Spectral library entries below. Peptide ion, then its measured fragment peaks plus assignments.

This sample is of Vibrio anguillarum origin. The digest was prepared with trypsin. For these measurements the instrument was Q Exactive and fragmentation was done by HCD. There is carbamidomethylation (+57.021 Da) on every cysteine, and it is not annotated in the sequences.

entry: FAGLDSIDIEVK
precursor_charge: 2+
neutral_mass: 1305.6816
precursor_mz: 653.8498
msms:
  101.0714: 3  # internal-AG-CO
  102.0555: 5  # imm E
  103.0547: 4
  104.0533: 4
  110.0716: 5
  120.0811: 100  # imm F
  129.0659: 2  # internal-AG
  129.1024: 12  # y1-H2O
  130.0864: 6  # y1-NH3
  136.0758: 10
  143.1180: 15  # internal-GL-CO
  147.1129: 10  # y1
  153.1022: 3
  157.1337: 3
  159.0918: 4
  169.1336: 2
  171.1129: 7  # internal-GL
  173.1286: 3  # internal-SI-CO
  175.1190: 6
  183.1130: 2  # internal-SI-H2O
  183.1489: 1
  185.1286: 2
  187.1443: 2
  191.1180: 43  # a2
  197.1287: 2
  199.1807: 2
  201.1060: 2
  201.1235: 6  # internal-SI
  203.0661: 2  # internal-DS
  215.1390: 2  # internal-IE-CO
  219.1129: 28  # b2
  223.1077: 3
  227.1025: 2
  229.1185: 5  # internal-LD
  233.0928: 1
  240.1344: 1
  242.1497: 2  # internal-AGL
  243.1339: 3  # internal-IE
  244.1656: 2
  246.1812: 9  # y2
  251.1027: 5
  251.1213: 2
  276.1343: 26  # b3
  279.0977: 9
  286.1399: 3  # internal-GLD
  287.1755: 1
  298.1399: 2  # internal-LDS-H2O
  316.1502: 4  # internal-LDS
  350.1347: 8
  357.2133: 6  # y3-H2O
  358.1610: 4  # internal-DIE
  361.2232: 5
  375.2215: 4  # y3
  431.1772: 4  # internal-DSID
  488.3090: 6  # y4
  544.2615: 2
  545.3423: 2
  603.3351: 5  # y5
  716.4182: 2  # y6
  745.4573: 4
  803.4504: 5  # y7
  844.5251: 5
  918.4784: 8  # y8
  1088.5852: 5  # y10
Probability correct: 99%

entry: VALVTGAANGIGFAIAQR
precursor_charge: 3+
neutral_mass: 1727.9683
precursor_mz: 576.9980
msms:
  119.0493: 8
  120.0811: 100  # imm F
  129.0660: 4
  129.1024: 70
  130.0864: 22
  136.0758: 82
  143.0817: 3
  143.1181: 24  # a2
  147.1128: 24
  157.0973: 4
  157.1337: 15
  158.0925: 4  # y1-NH3
  159.0765: 8
  159.0922: 3
  169.0973: 3
  169.1338: 8
  171.1129: 31  # b2
  173.1285: 11
  175.1190: 25  # y1
  177.1024: 12
  181.0974: 3
  185.1285: 16
  185.1649: 10
  187.1078: 6
  197.1289: 4
  199.1807: 22
  200.1033: 7  # internal-GAA
  201.1232: 11
  205.0975: 7
  213.1598: 6
  215.1386: 11
  222.1239: 7
  227.1755: 9
  229.1186: 7
  230.1138: 10  # internal-TGA
  235.1079: 6
  239.1755: 8
  240.1344: 24  # internal-VTG-H2O
  243.1093: 6  # internal-ANG
  243.1339: 22
  251.1029: 13
  258.1445: 3  # internal-VTG
  260.1969: 21
  263.1027: 3
  276.1344: 9  # internal-GFA
  279.0979: 12
  283.1441: 6
  284.1972: 18  # b3
  286.1523: 3  # y2-NH3
  303.1776: 3  # y2
  356.2187: 7
  357.1878: 3  # y3-NH3
  371.2287: 13  # internal-LVTG
  374.2147: 17  # y3
  389.2392: 7
  426.1665: 3
  487.2989: 16  # y4
  502.3239: 13
  558.3371: 17  # y5
  615.4096: 8
  686.4461: 10
  705.4037: 7  # y6
  762.4257: 31  # y7
  854.4739: 4  # b10
Probability correct: 99%

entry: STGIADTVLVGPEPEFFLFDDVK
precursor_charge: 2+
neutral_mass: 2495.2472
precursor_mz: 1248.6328
msms:
  199.1079: 19  # internal-PE-CO
  201.1235: 27  # internal-TV
  217.0819: 15  # internal-DT
  227.1028: 62  # internal-PE
  228.0978: 43  # b3-H2O
  246.1085: 21  # b3
  246.1814: 28  # y2
  270.1086: 34  # internal-ADT-H2O
  272.1599: 18  # internal-TGI
  284.1236: 14  # internal-GPE
  288.1192: 30  # internal-ADT
  298.1401: 24  # internal-DTV-H2O
  300.1563: 19  # internal-IAD
  314.2075: 18  # internal-TVL
  316.1502: 17  # internal-DTV
  324.1548: 24  # internal-PEP
  331.1978: 29  # a4
  341.1821: 37  # b4-H2O
  357.1772: 26  # internal-GIAD
  359.1929: 32  # b4
  361.2093: 14  # y3
  369.1766: 30
  374.1710: 47  # internal-PEF
  378.1296: 18  # internal-FDD
  383.1916: 14  # internal-VGPE
  395.1921: 15
  412.2189: 23  # b5-H2O
  429.2352: 17  # internal-DTVL
  430.2305: 22  # b5
  458.2252: 31  # y4-H2O
  476.2360: 15  # y4
  482.2621: 16
  500.2721: 19
  509.2356: 16
  510.2183: 17
  521.2392: 30  # internal-PEFF
  527.2457: 22  # b6-H2O
  545.2575: 18  # b6
  557.2949: 14
  592.2737: 20
  610.2849: 28
  623.3043: 42  # y5
  628.2925: 24  # b7-H2O
  634.3257: 24  # internal-PEFFL
  646.2997: 14  # b7
  691.3422: 25
  709.3522: 44
  727.3626: 47  # b8-H2O
  736.3871: 42  # y6
  745.3726: 27  # b8
  822.4359: 15
  840.4431: 18  # b9-H2O
  858.4597: 14  # b9
  883.4573: 28  # y7
  896.4214: 14
  917.4373: 17
  1011.4487: 15
  1030.5228: 23  # y8
  1256.6211: 50  # y10
  1294.5646: 20
  1482.7144: 41  # y12
  1539.7383: 100  # y13
  1638.8076: 29  # y14
  1751.8959: 20  # y15
Probability correct: 99%